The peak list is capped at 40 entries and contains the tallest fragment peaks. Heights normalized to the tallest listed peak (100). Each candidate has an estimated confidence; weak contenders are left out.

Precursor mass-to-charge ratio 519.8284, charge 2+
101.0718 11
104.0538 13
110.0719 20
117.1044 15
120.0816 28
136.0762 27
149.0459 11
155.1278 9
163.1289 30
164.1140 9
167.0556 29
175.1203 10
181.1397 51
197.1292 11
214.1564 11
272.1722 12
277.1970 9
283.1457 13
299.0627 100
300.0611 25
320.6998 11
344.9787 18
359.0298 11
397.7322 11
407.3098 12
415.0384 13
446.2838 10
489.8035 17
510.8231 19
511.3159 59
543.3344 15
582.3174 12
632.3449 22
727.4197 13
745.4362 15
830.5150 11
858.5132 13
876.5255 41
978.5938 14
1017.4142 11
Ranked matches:
  R(+6)PTAAELLR(+6) 0.99
Mods: a heavy SILAC label on R1 and a heavy SILAC label on R9; Formula: C32[13C]12H79N15O13; Calculated mass: 1037.6384 Da; Precursor error: +3.7 ppm; Intensity explained: 38%; Backbone bonds with an ion: 4 of 8; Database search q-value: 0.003; Species: Homo sapiens; Neutral mass: 1037.642 Da; Residues the ladder does not order: P2-E6
Matched peaks: 163.1289 [y1-H2O]; 164.1140 [y1-NH3]; 181.1397 [y1]; 277.1970 [y2-NH3]; 407.3098 [y3]; 510.8231 [prec-H2O²⁺]; 511.3159 [prec-NH3²⁺]; 632.3449 [b6]; 727.4197 [b7-H2O]; 745.4362 [b7]; 830.5150 [a8]; 858.5132 [b8]; 876.5255 [y8]

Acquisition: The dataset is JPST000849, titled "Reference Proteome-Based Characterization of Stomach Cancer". Organism: Homo sapiens. Conditions of this sample: strain: SNU-16; material: cells; health: stomach cancer; fraction: fraction 6. Digestion: trypsin. Data were collected with HCD fragmentation on Q Exactive.